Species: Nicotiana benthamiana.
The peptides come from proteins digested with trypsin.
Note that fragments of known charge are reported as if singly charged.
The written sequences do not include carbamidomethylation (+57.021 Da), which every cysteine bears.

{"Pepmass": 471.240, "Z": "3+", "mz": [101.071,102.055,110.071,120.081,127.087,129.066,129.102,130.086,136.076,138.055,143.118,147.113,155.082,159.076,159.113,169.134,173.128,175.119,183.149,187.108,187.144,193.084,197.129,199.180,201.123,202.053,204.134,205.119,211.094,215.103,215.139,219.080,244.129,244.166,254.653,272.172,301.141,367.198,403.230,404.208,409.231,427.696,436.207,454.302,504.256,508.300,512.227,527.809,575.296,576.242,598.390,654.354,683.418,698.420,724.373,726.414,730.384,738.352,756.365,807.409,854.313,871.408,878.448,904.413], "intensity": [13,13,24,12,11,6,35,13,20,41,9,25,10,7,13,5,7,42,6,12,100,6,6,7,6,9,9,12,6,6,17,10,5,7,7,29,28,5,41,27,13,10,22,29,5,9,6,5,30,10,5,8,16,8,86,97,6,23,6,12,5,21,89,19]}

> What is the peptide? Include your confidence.
RPYSAVDDVHPR
Match probability: 0.99

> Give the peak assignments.
ion	m/z
y1	175.119
y2	272.172
y3	409.231
y3^2	205.119
y4	508.300
y4^2	254.653
y6	738.352
b4	504.256
b5	575.296
b8	904.413
imm. H	110.071
imm. Y	136.076